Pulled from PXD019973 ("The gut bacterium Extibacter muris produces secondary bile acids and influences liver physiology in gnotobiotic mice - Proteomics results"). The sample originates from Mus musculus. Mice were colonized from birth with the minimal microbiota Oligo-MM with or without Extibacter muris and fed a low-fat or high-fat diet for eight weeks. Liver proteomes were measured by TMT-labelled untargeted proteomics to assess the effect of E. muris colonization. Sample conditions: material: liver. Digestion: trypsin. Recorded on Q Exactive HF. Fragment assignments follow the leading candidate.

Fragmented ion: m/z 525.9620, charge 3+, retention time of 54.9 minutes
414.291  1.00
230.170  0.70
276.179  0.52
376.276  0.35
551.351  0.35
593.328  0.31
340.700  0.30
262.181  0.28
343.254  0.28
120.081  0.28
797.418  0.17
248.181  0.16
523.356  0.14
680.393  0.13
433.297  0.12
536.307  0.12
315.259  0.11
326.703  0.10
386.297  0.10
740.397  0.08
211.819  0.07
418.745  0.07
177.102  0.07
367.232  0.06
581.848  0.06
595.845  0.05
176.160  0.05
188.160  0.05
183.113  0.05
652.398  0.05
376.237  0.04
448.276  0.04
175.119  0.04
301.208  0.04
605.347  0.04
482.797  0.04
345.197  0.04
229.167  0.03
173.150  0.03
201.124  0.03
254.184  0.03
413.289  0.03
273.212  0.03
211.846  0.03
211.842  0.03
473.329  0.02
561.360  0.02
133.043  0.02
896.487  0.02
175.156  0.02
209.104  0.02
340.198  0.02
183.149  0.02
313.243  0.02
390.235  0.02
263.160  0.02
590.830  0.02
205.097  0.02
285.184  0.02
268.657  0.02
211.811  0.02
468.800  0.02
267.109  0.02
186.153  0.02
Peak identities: 376.28 (y1+) | 433.30 (y2+) | 301.21 (b1+) | 414.29 (b2+) | 551.35 (b3+) | 276.18 (b3++) | 273.21 (a1+) | 386.30 (a2+) | 523.36 (a3+) | 120.08 (immonium F) | 230.17 (tag ion)
Assignment: (tmt)-ALHGSWFDGK(tmt) [moderate]